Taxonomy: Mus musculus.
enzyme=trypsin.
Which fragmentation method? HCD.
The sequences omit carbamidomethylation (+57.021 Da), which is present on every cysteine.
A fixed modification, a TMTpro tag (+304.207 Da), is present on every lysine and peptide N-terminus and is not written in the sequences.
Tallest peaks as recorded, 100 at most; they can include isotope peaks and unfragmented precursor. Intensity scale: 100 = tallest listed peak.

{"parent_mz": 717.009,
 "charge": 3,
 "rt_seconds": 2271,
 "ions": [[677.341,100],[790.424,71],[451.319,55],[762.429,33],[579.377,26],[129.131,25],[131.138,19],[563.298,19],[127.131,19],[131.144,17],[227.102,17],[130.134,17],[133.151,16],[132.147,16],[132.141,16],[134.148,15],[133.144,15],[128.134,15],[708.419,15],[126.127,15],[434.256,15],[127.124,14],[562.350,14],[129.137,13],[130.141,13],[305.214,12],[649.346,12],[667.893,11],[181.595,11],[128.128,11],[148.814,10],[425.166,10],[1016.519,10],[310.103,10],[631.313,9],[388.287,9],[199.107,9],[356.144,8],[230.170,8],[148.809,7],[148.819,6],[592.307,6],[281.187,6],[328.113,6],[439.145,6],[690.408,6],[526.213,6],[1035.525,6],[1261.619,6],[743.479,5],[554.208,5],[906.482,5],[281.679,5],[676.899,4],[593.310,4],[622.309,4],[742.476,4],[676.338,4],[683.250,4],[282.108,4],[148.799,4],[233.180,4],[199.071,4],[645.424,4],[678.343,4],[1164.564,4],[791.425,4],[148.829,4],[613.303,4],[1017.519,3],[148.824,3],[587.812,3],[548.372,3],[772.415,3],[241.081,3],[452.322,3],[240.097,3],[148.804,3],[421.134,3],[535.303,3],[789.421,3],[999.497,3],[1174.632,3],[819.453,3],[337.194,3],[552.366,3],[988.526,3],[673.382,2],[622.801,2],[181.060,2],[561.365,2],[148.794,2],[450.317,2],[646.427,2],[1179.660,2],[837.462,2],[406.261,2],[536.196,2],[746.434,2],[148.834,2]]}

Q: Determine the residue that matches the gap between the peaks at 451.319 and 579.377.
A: Difference 128.058, in line with glutamine (Q) (residue mass 128.059).

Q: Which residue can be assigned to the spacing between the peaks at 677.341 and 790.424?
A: The difference is 113.083, which corresponds to leucine or isoleucine (L/I), residue mass 113.084.

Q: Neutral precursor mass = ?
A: The value is 2148.005 Da, the product of (m/z − 1.00728) and 3.

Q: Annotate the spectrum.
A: 126.13 tag reporter, 127.12 tag reporter, 127.13 tag reporter, 128.13 tag reporter, 128.13 tag reporter, 129.13 tag reporter, 129.14 tag reporter, 130.13 tag reporter, 130.14 tag reporter, 131.14 tag reporter, 131.14 tag reporter, 132.14 tag reporter, 132.15 tag reporter, 133.14 tag reporter, 133.15 tag reporter, 134.15 tag reporter, 199.11 internal PE-CO, 227.10 internal PE, 281.68 y2-NH3(2+), 305.21 intact tag, 356.14 internal PEE, 406.26 a1, 434.26 b1, 451.32 y1, 452.32 y1 iso1, 535.30 a2, 561.37 y2-H2O, 562.35 y2-NH3, 563.30 b2, 579.38 y2, 631.31 y8-H3PO4(2+), 649.35 a3, 677.34 b3, 678.34 b3 iso1, 690.41 y3-H2O, 708.42 y3, 762.43 a4, 772.42 b4-H2O, 790.42 b4, 791.43 b4 iso1, 819.45 y4-H2O, 837.46 y4, 906.48 y5-H3PO4, 988.53 a6, 999.50 b6-NH3, 1016.52 b6, 1017.52 b6 iso1, 1035.53 y6-H3PO4, 1164.56 y7-H3PO4, 1261.62 y8-H3PO4

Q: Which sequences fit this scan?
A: EENLPEES[Phospho]EEQK - 99%

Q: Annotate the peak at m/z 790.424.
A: The peak at m/z 790.424 belongs to b4, i.e. the first 4 residues (EENL), charge 1+.

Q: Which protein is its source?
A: Golgi integral membrane protein 4 (Golim4, Q8BXA1), residues 533 to 544.

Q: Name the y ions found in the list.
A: y1, y2, y3 and y4.